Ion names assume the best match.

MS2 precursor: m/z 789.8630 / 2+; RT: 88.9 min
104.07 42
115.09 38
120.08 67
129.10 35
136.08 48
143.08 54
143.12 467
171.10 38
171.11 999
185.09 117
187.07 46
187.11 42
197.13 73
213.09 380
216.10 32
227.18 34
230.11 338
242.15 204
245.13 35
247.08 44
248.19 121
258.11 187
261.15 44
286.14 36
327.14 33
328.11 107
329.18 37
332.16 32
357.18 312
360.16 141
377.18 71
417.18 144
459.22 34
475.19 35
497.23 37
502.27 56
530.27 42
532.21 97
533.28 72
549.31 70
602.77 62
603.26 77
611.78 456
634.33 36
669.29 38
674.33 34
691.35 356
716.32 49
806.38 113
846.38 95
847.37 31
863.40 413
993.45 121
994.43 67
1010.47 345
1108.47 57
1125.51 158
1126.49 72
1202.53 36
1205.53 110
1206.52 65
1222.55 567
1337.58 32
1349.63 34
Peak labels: y2 +PN (230.11), y3 +F (377.18), y4 +R (533.28), y5 +T (634.33), y6 +G (691.35), y7 +D (806.38), y8 +G (863.40), y9 +F (1010.47), y10 +D (1125.51), y11 +P (1222.55), y11^2 (611.78), y12 +D (1337.58), y12^2 (669.29), b2 +VA (171.11), b3 +A (242.15), b4 +D (357.18), b7 +PDF (716.32), y2-NH3 (213.09), y3-NH3 (360.16), y8-NH3 (846.38), y9-NH3 (993.45), y9-NH3^2 (497.23), y10-NH3 (1108.47), y11-NH3 (1205.53), y11-H2O^2 (602.77), y11-NH3^2 (603.26), a2 (143.12), a4 (329.18), int AA-CO (115.09), int AA (143.08), int AD (187.07), int AAD (258.11), int DPD (328.11), int DPDF (475.19), int PDFGD (532.21), imm F (120.08)
Putative IDs:
- VAADPDFGDGTRFPN: near certain
Formula: C69H99N19O24 | Intensity explained: 82% | Backbone bonds with an ion: 12 of 14 | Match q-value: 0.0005 | Cleavage: one end was not made by the enzyme

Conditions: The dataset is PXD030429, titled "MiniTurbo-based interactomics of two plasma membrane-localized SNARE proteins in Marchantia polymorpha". Species sampled: Marchantia polymorpha. Enzyme: trypsin. Tandem mass spectra were obtained on Q Exactive by means of HCD fragmentation.